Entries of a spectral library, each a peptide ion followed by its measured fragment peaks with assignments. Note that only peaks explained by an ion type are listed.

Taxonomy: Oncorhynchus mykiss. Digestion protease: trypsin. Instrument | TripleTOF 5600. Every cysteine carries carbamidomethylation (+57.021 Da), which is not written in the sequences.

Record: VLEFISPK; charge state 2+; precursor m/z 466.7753
    213.158 12 = b2
    244.163 13 = y2
    331.192 17 = y3
    591.354 17 = y5
    702.391 9 = y6-H2O
    720.398 100 = y6
    816.448 3 = y7-NH3
    833.478 38 = y7
Match confidence: very strong